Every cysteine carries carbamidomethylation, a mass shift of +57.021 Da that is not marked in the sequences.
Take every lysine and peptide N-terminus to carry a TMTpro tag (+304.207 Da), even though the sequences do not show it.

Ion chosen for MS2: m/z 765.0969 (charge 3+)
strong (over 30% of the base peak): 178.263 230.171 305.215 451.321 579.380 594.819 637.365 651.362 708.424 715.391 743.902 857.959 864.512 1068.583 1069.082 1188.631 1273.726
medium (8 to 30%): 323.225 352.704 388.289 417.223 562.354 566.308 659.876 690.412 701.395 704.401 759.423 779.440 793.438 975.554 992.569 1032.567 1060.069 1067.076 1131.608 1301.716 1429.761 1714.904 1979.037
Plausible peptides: {"QRDELGQGLQGVEQK": "98%"}
Modified residues: only the fixed ones
Bonds covered: 10 of 14
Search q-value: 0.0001
Source protein: Cytoskeleton-associated protein 4 (Ckap4, Q8BMK4)
Taxon: Mus musculus
Peak assignments: whole tag (305.22) | b3(2+) (352.70) | b4(2+) (417.22) | y1 (451.32) | y2-NH3 (562.35) | b7(2+) (566.31) | y2 (579.38) | b8(2+) (594.82) | y9-NH3(2+) (637.37) | b9(2+) (651.36) | y3-H2O (690.41) | b3 (704.40) | y3 (708.42) | b10(2+) (715.39) | b11(2+) (743.90) | precursor-NH3(3+) (759.42) | b12(2+) (793.44) | b13(2+) (857.96) | y5 (864.51) | y6-NH3 (975.55) | y6 (992.57) | b7 (1131.61) | b8 (1188.63) | a9 (1273.73) | b9 (1301.72) | b10 (1429.76) | b13 (1714.90)

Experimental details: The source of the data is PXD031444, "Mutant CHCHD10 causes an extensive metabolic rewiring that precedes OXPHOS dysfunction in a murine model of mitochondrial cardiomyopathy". Sample origin: Mus musculus. Recorded for this sample: material: heart. The digestion used trypsin. Setup: Orbitrap Fusion Lumos, HCD.